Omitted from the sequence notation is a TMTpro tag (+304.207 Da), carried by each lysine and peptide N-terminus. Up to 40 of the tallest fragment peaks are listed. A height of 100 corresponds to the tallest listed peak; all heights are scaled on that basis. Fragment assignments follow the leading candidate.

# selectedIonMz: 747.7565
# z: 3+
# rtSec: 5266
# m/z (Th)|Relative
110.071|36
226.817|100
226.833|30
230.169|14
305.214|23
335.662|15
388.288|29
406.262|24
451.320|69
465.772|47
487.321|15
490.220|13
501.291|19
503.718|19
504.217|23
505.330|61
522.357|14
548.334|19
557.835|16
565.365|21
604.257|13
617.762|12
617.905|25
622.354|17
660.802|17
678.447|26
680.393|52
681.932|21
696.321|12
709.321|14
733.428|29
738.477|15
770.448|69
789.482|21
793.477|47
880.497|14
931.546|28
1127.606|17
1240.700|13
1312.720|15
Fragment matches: 770.448 [y(7)+], 680.393 [b(3)+], 465.772 [b(5)++], 793.477 [b(4)+], 110.071 [immonium H], 305.214 [whole tag], 565.365 [b(2)+], 501.291 [b(6)++], 622.354 [b(8)++], 1127.606 [y(10)+], 557.835 [b(7)++], 1240.700 [y(11)+]
Proposed sequence: LFDIHAIEIDPVLTANR, 0.99
Chemical formula: C96[13C]7H166N24[15N]2O29
Calculated mass: 2240.2490 Da
Precursor error: -0.6 ppm
Bonds covered: 8 of 16
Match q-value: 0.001
Source protein: Hydrolase, haloacid dehalogenase-like family (Bd2040, Q6MLH1)
Taxon: Bdellovibrio bacteriovorus
Order not shown by the fragments: L1-F2, I9-D10, P11-R17

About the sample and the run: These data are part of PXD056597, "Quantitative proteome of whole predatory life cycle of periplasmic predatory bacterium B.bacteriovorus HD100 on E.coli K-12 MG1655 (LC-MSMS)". Species of origin: Bdellovibrio bacteriovorus HD100. The sample: strain: HD100 and K-12 MG1655; material: cell pellet; genotype: wild type; medium: Ca/HEPES buffer. Proteins were cut into peptides with trypsin. Instrument = Orbitrap Fusion Lumos.